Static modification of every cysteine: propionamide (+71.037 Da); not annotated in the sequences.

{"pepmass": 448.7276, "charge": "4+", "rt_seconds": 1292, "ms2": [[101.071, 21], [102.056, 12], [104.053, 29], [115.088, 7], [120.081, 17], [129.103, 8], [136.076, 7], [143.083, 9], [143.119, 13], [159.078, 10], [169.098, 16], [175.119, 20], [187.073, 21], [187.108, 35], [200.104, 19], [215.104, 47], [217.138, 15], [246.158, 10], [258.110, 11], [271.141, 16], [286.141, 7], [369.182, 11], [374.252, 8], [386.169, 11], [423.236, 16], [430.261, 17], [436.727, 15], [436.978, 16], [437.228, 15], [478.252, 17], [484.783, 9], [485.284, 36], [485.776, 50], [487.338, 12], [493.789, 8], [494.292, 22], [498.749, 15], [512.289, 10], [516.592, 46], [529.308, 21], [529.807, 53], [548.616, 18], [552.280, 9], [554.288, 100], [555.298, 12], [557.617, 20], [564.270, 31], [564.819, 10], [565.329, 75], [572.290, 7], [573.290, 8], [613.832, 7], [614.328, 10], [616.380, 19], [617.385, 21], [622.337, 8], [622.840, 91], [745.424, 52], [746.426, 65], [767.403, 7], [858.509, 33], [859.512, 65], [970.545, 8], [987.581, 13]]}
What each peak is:
y1: 175.12
y3: 423.24
y4: 552.28
y11(3+): 478.25
y12(3+): 516.59
y13(3+): 554.29
b9(2+): 564.27
y9-NH3(2+): 573.29
a2: 217.14
imm E: 102.06
imm M: 104.05
imm F: 120.08
Sequence: MIDRNERPDLETFR
Probability: 0.99
Competing matches: n/a
Modifications: none | Elemental formula: C75H122N24O25S | Bond coverage: 7 of 13 | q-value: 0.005 | From protein: Serine/threonine protein kinase (SAMN02745219_01084, A0A1M6E0S9) | Protein positions: 734-747

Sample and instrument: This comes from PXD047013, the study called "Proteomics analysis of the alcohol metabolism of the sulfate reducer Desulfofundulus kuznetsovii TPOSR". This sample is of Desulfofundulus sp. TPOSR origin. The protease here was trypsin. Measured on Orbitrap Exploris 480 (HCD).